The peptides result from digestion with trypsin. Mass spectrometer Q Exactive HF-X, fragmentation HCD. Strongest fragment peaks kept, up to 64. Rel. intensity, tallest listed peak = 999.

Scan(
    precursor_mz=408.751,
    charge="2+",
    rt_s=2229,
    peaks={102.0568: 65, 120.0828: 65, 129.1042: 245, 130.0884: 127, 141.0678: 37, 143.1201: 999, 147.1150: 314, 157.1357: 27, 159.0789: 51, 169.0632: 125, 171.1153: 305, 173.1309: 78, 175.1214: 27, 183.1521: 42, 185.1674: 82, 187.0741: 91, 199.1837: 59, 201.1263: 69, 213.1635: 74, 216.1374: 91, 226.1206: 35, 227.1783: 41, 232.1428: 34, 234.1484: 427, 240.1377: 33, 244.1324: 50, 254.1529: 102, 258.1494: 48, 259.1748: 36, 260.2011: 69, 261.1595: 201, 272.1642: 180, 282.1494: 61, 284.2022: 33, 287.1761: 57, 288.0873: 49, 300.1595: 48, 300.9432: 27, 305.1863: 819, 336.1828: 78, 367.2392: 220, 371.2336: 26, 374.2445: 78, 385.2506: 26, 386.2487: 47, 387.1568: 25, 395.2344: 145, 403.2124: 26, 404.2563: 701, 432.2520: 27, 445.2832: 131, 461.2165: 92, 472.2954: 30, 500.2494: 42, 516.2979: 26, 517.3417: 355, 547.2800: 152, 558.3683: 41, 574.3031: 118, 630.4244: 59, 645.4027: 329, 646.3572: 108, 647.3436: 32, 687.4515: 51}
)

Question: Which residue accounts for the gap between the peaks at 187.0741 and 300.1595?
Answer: The spacing of 113.0854 matches leucine or isoleucine (L/I), whose residue mass is 113.0841.

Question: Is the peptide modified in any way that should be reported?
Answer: No.

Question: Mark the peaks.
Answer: 143.1201 = int. GL-CO; 305.1863 = y3; 404.2563 = y4; 234.1484 = y2; 517.3417 = y5; 147.1150 = y1; 171.1153 = int. GL; 129.1042 = y1-H2O; 272.1642 = a3; 395.2344 = b4-H2O; 130.0884 = y1-NH3; 169.0632 = b2-H2O; 187.0741 = b2; 216.1374 = y2-H2O; 185.1674 = int. LV-CO; 213.1635 = int. LV; 102.0568 = a1; 282.1494 = b3-H2O; 630.4244 = y6; 199.1837 = int. LL-CO; 287.1761 = y3-H2O; 159.0789 = a2; 687.4515 = y7; 300.1595 = b3; 258.1494 = int. VAS; 386.2487 = y4-H2O; 227.1783 = int. LL; 259.1748 = y5++; 240.1377 = int. VAS-H2O; 284.2022 = int. GLL; 371.2336 = int. LVAS

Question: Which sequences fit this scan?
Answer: EGLLVASK [0.99]

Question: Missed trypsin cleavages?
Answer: No.

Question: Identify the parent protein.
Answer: Global transcriptional regulator CodY (codY, A0A1D2KW56, Brochothrix thermosphacta), residues 200 to 207.

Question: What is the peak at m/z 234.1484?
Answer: Ion: y2. m/z: 234.1484. Corresponds to the last 2 residues (SK), charge 1+.

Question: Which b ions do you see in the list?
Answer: b2 and b3.